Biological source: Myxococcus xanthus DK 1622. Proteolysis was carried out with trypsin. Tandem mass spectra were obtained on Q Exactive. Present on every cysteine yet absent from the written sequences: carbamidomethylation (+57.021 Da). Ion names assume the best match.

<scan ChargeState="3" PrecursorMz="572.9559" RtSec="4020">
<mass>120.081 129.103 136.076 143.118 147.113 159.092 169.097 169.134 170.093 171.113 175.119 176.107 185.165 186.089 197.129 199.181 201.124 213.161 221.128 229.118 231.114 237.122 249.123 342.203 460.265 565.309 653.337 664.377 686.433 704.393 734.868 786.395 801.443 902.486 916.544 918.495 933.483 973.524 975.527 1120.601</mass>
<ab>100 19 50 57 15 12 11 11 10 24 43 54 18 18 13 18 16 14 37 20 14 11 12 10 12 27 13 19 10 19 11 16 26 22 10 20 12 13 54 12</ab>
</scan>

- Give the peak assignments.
  y1 175.12, y5 565.31, y6 664.38, y7 801.44, y8 902.49, y9 973.52, y10 1120.60, y12++ 653.34, y13++ 734.87, b2 249.12, b2-H2O 231.11, a2 221.13, internal GQ 186.09, internal VT 201.12, imm(F) 120.08, imm(Y) 136.08

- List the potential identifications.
  FTYGQFATHVTAFAR (99%)

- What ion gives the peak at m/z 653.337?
  The peak at m/z 653.337 belongs to y12++, i.e. the last 12 residues (GQFATHVTAFAR), charge 2+.

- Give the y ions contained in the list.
  y1, y5, y6, y7, y8, y9, y10, y12 and y13.